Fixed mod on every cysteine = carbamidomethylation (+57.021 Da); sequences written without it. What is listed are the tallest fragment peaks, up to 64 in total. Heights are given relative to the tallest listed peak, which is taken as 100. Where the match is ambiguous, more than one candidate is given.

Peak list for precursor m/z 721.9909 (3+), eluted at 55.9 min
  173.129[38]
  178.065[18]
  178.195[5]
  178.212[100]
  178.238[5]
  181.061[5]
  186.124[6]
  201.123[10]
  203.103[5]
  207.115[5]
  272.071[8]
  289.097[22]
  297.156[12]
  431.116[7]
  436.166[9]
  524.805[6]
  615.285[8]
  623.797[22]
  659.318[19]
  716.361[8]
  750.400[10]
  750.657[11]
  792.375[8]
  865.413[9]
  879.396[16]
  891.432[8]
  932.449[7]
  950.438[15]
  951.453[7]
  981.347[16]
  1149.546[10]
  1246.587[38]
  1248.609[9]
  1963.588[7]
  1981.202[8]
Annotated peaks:
792.375 y7
879.396 y8
950.438 y9
1246.587 y12
623.797 y12²⁺
659.318 y13²⁺
289.097 b2
436.166 b3
186.124 y2-H2O
615.285 y12-NH3²⁺
272.071 b2-NH3
297.156 internal-PAQ
Best hit: CQFFTYAPAQASCNEGKGK
Reliability: probable
Monoisotopic mass: 2162.9514 Da | Backbone bonds with an ion: 7 of 18 | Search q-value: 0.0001 | Measured neutral mass: 2162.951 Da | Order taken from the database: C1-Q2, F4-Y6, P8-Q10, C13-K19

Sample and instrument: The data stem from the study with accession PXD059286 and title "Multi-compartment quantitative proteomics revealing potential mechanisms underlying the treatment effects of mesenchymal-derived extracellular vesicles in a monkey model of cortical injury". In terms of species, the sample is from Macaca mulatta. Sample details: material: depleted plasma; health: cortical injury of primary motor cortex; time: 14 days after injury (before second infusion). The digesting enzyme was trypsin. The mass spectrometer used was Orbitrap Fusion Lumos, with HCD as the fragmentation method.